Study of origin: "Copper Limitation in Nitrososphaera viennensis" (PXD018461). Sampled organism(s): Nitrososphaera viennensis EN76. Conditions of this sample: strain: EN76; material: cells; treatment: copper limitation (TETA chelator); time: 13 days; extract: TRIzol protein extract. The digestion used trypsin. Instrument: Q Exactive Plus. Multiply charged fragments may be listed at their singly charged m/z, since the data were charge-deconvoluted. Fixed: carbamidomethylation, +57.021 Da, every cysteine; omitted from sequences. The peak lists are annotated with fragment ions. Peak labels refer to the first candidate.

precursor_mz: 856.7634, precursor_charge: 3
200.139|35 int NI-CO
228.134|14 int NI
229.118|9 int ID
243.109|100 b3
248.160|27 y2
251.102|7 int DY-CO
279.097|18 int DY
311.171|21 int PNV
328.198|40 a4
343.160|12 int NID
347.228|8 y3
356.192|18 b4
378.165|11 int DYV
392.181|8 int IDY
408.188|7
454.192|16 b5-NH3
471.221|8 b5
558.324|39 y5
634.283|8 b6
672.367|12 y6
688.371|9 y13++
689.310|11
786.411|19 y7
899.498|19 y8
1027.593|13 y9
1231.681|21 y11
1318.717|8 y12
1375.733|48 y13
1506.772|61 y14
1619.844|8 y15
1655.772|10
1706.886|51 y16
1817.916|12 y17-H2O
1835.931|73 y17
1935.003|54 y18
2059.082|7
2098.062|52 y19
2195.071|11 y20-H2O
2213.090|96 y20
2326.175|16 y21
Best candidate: GANIDYVESLMGSGFKINNPNVTK, near certain
Elemental formula: C112H178N30O37S | Calculated monoisotopic mass: 2567.2690 Da | Precursor error: -0.2 ppm | Bond coverage: 18 of 23 | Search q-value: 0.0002 | From protein: Fe-S cluster assembly protein sufA (sufA, A0A060HQK9) | Position in protein: 82-105 | Organism: Nitrososphaera viennensis